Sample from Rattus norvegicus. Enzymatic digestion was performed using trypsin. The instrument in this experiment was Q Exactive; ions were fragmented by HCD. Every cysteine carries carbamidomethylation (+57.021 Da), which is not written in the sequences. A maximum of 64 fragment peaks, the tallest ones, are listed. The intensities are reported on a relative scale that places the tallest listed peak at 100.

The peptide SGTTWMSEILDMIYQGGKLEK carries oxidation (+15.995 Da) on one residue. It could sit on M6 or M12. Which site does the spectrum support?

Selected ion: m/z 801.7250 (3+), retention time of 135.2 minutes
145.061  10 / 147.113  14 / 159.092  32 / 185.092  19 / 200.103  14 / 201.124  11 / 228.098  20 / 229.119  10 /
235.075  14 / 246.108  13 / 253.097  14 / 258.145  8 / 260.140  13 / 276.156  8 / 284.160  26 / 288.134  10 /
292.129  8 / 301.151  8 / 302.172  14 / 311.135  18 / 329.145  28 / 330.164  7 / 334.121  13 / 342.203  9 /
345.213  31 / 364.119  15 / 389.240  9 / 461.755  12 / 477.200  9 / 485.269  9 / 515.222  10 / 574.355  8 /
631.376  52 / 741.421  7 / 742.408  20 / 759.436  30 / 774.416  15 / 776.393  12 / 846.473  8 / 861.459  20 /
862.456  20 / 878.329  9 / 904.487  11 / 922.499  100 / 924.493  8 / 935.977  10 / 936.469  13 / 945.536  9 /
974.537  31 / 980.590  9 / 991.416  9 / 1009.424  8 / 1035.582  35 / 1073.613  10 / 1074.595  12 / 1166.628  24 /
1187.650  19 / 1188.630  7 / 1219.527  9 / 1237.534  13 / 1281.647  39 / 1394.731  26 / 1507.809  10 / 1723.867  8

It is M6, and not M12, that fits y10 at 1166.628, y11 at 1281.647 and y12 at 1394.731. The modified site is M6, giving SGTTWM(ox)SEILDMIYQGGKLEK.

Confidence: very strong
Ions assigned: 145.061: b2, 147.113: y1, 159.092: imm W, 201.124: internal LD-CO, 228.098: b3-H2O, 229.119: internal LD, 235.075: internal M(ox)S, 246.108: b3, 258.145: y2-H2O, 260.140: internal TW-CO, 276.156: y2, 288.134: internal TW, 292.129: internal YQ, 329.145: b4-H2O, 330.164: internal SEI, 334.121: internal WM(ox), 342.203: internal ILD, 364.119: internal M(ox)SE, 389.240: y3, 461.755: y8++, 477.200: internal M(ox)SEI, 515.222: b5-H2O, 574.355: y5, 631.376: y6, 741.421: y7-H2O, 742.408: y7-NH3, 759.436: y7, 862.456: y15++, 878.329: b8-H2O, 904.487: y8-H2O, 922.499: y8, 935.977: y16++, 991.416: b9-H2O, 1009.424: b9, 1035.582: y9, 1166.628: y10, 1219.527: b11-H2O, 1237.534: b11, 1281.647: y11, 1394.731: y12, 1507.809: y13